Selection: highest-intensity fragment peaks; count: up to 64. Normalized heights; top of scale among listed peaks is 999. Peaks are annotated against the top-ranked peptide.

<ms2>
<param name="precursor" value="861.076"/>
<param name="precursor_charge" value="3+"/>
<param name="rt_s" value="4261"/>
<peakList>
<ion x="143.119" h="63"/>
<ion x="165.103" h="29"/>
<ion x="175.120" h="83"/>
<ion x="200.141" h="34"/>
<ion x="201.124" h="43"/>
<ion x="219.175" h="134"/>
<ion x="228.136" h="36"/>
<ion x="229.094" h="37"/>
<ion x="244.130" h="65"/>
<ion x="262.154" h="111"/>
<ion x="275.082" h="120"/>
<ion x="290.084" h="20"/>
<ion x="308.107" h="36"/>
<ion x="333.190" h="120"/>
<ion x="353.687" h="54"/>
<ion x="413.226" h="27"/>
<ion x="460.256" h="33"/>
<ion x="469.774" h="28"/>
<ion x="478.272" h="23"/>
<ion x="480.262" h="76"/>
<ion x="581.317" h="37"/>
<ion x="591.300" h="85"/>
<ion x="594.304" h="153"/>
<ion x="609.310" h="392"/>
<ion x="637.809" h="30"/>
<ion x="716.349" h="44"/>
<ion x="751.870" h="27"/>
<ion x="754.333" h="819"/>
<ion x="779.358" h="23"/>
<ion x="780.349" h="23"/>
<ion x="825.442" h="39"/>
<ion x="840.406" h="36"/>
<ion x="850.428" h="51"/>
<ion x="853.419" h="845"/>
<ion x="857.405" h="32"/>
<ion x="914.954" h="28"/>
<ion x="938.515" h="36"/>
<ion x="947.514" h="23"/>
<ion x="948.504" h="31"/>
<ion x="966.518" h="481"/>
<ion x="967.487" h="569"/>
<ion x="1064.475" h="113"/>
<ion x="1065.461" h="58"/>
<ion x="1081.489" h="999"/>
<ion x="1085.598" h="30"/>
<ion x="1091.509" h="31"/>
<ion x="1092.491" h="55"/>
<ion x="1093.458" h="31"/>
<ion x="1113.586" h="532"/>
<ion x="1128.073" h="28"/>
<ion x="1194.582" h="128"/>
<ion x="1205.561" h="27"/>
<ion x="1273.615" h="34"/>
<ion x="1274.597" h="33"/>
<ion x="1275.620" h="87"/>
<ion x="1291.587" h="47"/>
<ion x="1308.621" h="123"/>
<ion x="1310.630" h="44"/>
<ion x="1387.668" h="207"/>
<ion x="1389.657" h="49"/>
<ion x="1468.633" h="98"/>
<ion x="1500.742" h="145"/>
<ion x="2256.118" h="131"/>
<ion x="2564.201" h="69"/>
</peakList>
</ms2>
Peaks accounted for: 175.120: y1 +R; 262.154: y2 +S; 333.190: y3 +A; 480.262: y4 +F; 594.304: y5 +N; 754.333: y6 +C[Carbamidomethyl]; 1081.489: y9 +NNV; 1194.582: y10 +I; 1308.621: y11 +N; 1468.633: y12 +C[Carbamidomethyl]; 478.272: b4; 609.310: b5 +M; 353.687: b6++ +P; 853.419: b7 +F; 966.518: b8 +L; 1113.586: b9 +F; 1273.615: b10 +C[Carbamidomethyl]; 1387.668: b11 +N; 1500.742: b12 +I; 1064.475: y9-NH3; 1291.587: y11-NH3; 460.256: b4-H2O; 591.300: b5-H2O; 948.504: b8-H2O; 581.317: a5; 825.442: a7; 1085.598: a9; 200.141: internal-NI-CO; 228.136: internal-NI; 229.094: internal-NN; 275.082: internal-C[Carbamidomethyl]N; 308.107: internal-FC[Carbamidomethyl]; 779.358: internal-PFLFC[Carbamidomethyl]N
Proposed peptides:
- K[Methyl]FSTMPFLFC[Carbamidomethyl]NINNVC[Carbamidomethyl]NFASR (0.90)
Mods: methylation on K1, carbamidomethylation on C10 and carbamidomethylation on C16; Elemental formula: C115H173N31O31S3; Cleavages seen: 15 of 20; Protein: Collagen alpha-1(IV) chain (COL4A1, P02462); Location: 1496-1516; Precursor neutral mass: 2580.206 Da

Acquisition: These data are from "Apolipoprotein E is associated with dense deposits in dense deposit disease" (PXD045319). Organism: Homo sapiens. Recorded for this sample: material: laser-microdissected glomeruli (FFPE kidney biopsy); clinical group: dense deposit disease. Cleaved with trypsin.